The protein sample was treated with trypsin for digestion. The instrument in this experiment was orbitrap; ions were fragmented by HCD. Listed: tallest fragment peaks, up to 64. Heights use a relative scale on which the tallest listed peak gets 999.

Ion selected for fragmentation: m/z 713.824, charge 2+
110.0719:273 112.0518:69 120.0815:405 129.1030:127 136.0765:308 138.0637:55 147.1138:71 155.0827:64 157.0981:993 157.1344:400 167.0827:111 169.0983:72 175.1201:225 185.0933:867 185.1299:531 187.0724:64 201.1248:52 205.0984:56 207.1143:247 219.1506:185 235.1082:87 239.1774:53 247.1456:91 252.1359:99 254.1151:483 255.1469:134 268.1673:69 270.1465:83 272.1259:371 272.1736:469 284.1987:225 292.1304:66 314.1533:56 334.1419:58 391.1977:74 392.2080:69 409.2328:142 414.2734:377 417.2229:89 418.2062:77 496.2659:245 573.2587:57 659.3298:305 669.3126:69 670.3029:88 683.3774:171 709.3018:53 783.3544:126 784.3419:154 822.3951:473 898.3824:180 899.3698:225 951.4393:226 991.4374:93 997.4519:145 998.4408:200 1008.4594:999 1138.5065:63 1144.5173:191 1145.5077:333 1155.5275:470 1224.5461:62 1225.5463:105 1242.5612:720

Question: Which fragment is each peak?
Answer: 1008.46 y8 | 157.10 a2 | 185.09 b2 | 1242.56 y10 | 254.12 b3-H2O | 822.40 y6 | 1155.53 y9 | 272.17 y2 | 120.08 imm(F) | 272.13 b3 | 136.08 imm(Y) | 659.33 y5 | 110.07 imm(H) | 207.11 internal-SF-CO | 496.27 y4 | 951.44 y7 | 175.12 y1 | 409.23 y3 | 255.15 y2-NH3 | 167.08 b2-H2O | 1225.55 y10-NH3 | 991.44 y8-NH3 | 235.11 internal-SF | 392.21 y3-NH3 | 292.13 internal-SFG | 187.07 internal-GE | 1138.51 y9-NH3 | 1224.55 y10-H2O | 334.14 internal-FGE | 205.10 internal-FG

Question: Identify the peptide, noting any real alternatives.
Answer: SPSFGEYYSHPR, firm
Probable co-eluting peptide: ALVFVDNHDNQR/2 at m/z 714.36, with 185.13 b2 | 284.20 b3 | 417.22 y3 | 669.31 y5 | 783.35 y6 | 898.38 y7 | 997.45 y8 | 1144.52 y9